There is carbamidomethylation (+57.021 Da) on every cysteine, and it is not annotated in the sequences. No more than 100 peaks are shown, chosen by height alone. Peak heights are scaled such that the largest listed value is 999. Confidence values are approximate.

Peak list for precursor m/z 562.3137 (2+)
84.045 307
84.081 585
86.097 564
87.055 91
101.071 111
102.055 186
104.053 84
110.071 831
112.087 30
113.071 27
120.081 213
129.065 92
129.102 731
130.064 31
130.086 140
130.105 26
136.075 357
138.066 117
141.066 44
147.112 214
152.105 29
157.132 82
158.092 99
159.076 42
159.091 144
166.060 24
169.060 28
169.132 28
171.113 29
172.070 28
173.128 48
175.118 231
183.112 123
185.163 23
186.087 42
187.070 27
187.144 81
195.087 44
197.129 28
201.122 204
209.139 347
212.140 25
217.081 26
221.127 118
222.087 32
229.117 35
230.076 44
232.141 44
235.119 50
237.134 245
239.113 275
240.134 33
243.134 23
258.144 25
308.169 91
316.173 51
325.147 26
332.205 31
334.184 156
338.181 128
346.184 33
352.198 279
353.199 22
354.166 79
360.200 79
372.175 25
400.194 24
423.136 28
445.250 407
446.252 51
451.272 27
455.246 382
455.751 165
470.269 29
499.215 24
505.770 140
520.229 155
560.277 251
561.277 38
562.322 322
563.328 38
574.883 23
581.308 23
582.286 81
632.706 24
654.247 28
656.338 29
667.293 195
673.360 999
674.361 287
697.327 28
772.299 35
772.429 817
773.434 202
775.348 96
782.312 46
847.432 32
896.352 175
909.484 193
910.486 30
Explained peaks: 86.097 (imm. L/I) | 87.055 (imm. N) | 110.071 (imm. H) | 112.087 (imm. R-NH3) | 158.092 (y1-NH3) | 172.070 (internal-NG) | 175.118 (y1) | 187.144 (a2) | 197.129 (b2-H2O) | 201.122 (internal-LD-CO) | 209.139 (internal-HV-CO) | 229.117 (internal-LD) | 232.141 (y2) | 237.134 (internal-HV) | 239.113 (internal-TH) | 334.184 (b3-H2O) | 338.181 (internal-THV) | 346.184 (y3) | 352.198 (b3) | 353.199 (b3 iso1) | 445.250 (y4) | 446.252 (y4 iso1) | 451.272 (b4) | 455.246 (y8++) | 455.751 (y8++ iso1) | 505.770 (y9++) | 560.277 (y5) | 561.277 (y5 iso1) | 656.338 (y6-NH3) | 673.360 (y6) | 674.361 (y6 iso1) | 772.429 (y7) | 773.434 (y7 iso1) | 909.484 (y8) | 910.486 (y8 iso1)
Likeliest peptide: ITHVLDVNGR [confident]
Chemical formula: C48H82N16O15
Precursor mass error: -1.5 ppm
Explained intensity: 56%
Protein's organism: Mytilus edulis
Measured neutral mass: 1122.613 Da

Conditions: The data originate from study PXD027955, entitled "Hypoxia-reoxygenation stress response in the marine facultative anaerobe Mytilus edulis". Organism: Mytilus edulis. Conditions of this sample: material: digestive gland mitochondria; extract: phosphoprotein enrichment; treatment: normoxic control. Protein cleavage by trypsin. The measurements were made on Q Exactive.